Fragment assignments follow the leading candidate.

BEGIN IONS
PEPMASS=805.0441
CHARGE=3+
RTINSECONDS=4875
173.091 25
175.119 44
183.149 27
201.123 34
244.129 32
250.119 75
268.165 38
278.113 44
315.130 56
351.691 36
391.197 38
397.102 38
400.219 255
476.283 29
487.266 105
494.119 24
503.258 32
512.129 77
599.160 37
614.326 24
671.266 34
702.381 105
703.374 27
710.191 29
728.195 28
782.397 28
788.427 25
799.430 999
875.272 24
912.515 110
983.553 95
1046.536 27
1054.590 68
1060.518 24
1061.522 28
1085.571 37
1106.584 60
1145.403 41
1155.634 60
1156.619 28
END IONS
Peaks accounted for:
ion	m/z
TA internal	173.091
y1	175.119
SL internal	201.123
TAA internal	244.129
y6(2+)	351.691
b4	397.102
y7(2+)	400.219
y4	476.283
b5-H2O	494.119
b5	512.129
b6	599.160
y6	702.381
b7-H2O	710.191
y7-NH3	782.397
y7	799.430
b8	875.272
y8	912.515
y9	983.553
y10	1054.590
b11	1145.403
y11	1155.634
Likeliest peptide: ASC[Trioxidation]SDSEFAQALTAALPPESLTR (confidence 0.85)
Mass error: -0.4 ppm | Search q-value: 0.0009 | From protein: MICOS complex subunit MIC60 (IMMT, F1MXX0) | Location: 585-607 | Species: Bos taurus | Residues the ladder does not order: A1-S4, E7-F8, A9-A11, P18-E19, S20-T22

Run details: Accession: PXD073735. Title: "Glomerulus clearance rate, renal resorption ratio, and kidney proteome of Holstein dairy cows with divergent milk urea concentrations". Organism of origin: Bos taurus. Sample details: strain: German Holstein; material: kidney cortex and medulla; medium: total mixed ration, 15% crude protein. Protease used: trypsin. What were the spectra measured on? Q Exactive HF.